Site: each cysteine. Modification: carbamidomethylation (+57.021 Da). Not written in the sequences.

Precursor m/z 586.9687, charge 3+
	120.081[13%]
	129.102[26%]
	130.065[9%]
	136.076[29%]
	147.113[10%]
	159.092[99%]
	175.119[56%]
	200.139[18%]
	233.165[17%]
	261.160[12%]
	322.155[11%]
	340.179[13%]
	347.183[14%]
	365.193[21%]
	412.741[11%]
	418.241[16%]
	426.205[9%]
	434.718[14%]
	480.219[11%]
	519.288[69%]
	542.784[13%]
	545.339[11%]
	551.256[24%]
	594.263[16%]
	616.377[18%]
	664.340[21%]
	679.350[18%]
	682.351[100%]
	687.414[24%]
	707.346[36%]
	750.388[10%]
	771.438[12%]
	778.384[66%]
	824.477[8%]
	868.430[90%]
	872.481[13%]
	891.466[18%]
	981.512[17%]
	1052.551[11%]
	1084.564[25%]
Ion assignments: y1 175.12, y3 418.24, y4 519.29, y5 682.35, y6 868.43, y6^2 434.72, y7 981.51, y8 1052.55, b3 365.19, b6 594.26, b7 707.35, b8 778.38, b9 891.47, y5-H2O 664.34, y6-NH3^2 426.21, b3-H2O 347.18, a2 200.14, a7 679.35, a8 750.39, Y immonium 136.08, W immonium 159.09
Interpretation: NLHGDGLAIWYTKDR (firm, 99%)
Modified residues: none
Chemical formula: C79H119N23O23
Theoretical neutral mass: 1757.8849 Da
Precursor error: -0.4 ppm
Intensity explained: 73%
Backbone bonds with an ion: 9 of 14
Species: Homo sapiens
Stretches of unproven order: N1-H3, G4-G6, K13-D14

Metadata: Sample: Homo sapiens. Experimental condition: clinical group: histologically normal; time: fetal; material: ovary; extract: basic reversed-phase peptide fractionation; method: basic reversed-phase fractionation, LTQ Orbitrap Elite; fraction: 17. enzyme=trypsin. The experiment used HCD for fragmentation.